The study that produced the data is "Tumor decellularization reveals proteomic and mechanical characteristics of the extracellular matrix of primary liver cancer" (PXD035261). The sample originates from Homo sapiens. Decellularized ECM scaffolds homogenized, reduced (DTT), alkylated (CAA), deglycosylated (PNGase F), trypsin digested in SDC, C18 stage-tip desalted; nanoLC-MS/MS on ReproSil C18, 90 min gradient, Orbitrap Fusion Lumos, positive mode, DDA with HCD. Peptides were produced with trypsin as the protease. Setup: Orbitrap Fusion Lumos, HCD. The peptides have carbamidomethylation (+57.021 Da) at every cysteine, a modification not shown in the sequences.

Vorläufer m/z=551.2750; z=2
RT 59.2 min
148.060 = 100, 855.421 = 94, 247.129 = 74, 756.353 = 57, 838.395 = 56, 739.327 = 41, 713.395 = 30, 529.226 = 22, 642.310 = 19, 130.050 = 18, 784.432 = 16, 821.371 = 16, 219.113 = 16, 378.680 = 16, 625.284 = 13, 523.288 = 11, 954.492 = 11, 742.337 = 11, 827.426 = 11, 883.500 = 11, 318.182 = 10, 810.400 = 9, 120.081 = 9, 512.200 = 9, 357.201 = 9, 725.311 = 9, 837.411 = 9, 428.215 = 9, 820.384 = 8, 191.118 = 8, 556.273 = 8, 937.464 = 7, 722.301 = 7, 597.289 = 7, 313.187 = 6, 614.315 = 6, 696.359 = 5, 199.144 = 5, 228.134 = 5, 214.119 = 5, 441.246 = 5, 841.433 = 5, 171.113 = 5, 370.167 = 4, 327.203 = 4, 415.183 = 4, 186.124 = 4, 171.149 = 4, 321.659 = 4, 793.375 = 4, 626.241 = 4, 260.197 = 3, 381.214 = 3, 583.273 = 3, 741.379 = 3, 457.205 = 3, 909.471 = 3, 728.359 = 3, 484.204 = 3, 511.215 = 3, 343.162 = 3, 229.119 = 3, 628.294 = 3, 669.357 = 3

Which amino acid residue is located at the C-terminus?
Residue: glutamate (E).

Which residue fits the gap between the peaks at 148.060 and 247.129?
Gap: 99.069 | Match: valine (V) | Residue mass: 99.068

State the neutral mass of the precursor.
1100.535 Da, calculated as (m/z − 1.00728) × 2.

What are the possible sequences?
#1 LGEDNINVVE [high, 99%]

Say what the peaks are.
148.060 y1, 855.421 b8, 247.129 y2, 756.353 b7, 838.395 b8-17, 739.327 b7-17, 529.226 b5, 642.310 b6, 130.050 y1-18, 625.284 b6-17, 954.492 b9, 827.426 a8, 512.200 b5-17, 837.411 b8-18, 937.464 b9-17, 313.187 internal-NVV, 614.315 a6, 199.144 internal-VV, 228.134 internal-NI, 214.119 internal-NV, 441.246 internal-NINV, 171.113 b2, 327.203 internal-INV, 415.183 b4, 186.124 internal-NV-28, 171.149 internal-VV-28, 457.205 internal-DNIN, 728.359 a7, 511.215 b5-18, 343.162 internal-DNI, 229.119 y2-18, 669.357 y6-18

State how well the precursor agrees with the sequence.
Expected m/z 551.2748; deviation +0.4 ppm.